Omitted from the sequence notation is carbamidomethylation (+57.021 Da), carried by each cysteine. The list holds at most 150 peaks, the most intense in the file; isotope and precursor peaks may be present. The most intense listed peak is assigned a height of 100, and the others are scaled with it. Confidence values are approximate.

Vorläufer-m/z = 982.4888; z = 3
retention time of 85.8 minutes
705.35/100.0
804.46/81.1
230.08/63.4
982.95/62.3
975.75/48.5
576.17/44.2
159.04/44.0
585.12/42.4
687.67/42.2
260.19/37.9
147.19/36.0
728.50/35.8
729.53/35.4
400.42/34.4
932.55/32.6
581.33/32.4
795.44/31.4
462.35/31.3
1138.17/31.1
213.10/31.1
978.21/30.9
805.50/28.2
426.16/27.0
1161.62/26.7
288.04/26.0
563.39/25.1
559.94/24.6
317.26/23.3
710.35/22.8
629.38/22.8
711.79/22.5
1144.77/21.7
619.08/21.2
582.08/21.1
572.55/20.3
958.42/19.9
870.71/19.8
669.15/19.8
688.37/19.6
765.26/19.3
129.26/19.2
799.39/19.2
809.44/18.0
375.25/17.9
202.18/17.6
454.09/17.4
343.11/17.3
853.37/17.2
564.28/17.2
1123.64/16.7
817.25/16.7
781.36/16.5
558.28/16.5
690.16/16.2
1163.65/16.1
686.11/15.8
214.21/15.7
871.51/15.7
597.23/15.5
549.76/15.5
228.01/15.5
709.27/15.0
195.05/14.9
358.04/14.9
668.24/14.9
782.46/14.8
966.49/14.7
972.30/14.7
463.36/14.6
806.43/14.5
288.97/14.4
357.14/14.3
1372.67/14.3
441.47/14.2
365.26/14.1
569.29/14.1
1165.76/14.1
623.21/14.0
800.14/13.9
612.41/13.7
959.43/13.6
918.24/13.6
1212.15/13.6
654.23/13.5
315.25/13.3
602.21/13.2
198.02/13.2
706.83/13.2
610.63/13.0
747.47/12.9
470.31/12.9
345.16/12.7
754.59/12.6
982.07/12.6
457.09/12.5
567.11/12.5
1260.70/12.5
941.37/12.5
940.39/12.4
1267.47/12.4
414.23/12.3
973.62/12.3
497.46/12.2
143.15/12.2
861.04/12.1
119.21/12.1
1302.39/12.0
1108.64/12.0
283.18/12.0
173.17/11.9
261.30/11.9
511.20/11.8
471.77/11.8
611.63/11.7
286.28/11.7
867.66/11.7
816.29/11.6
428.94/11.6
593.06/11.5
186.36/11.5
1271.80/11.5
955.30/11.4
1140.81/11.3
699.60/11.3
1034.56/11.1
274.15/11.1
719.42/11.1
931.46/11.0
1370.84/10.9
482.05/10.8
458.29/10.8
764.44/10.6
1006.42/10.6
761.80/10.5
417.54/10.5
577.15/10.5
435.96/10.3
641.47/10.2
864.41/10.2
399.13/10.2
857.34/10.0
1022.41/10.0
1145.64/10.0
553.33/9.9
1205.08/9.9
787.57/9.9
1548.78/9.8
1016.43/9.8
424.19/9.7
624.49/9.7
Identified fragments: 147.19 [y1 +K], 260.19 [y2 +I], 375.25 [y3 +D], 462.35 [y4 +S], 576.17 [y5 +N], 705.35 [y6 +E], 804.46 [y7 +V], 1161.62 [y9 +WK[+43.0058]], 581.33 [y9++], 1260.70 [y10 +V], 1302.39 [y24++], 230.08 [b2 +TQ], 629.38 [b6], 799.39 [b8 +VA], 400.42 [b8++], 728.50 [b15++], 688.37 [y6-NH3], 213.10 [b2-NH3], 710.35 [b7-H2O], 966.49 [b10-NH3], 202.18 [a2], 315.25 [a3], 159.04 [immonium W], 577.15 [y5 iso1], 805.50 [y7 iso1]
Ranked matches:
1. TQLDGNVAALNAETGETVWK[+43.0058]VENSDIK: 0.90
Mods: carbamylation on K20 | Chemical formula: C125H201N35O47 | Backbone bonds with an ion: 14 of 26

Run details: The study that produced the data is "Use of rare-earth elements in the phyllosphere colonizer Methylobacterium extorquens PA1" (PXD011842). Origin (species): Methylorubrum extorquens PA1. Recorded for this sample: strain: PA1; material: bacterial cells. Protein cleavage by trypsin. Fragmentation: HCD; instrument: Orbitrap Fusion. Fragment tolerance: 0.5 m/z.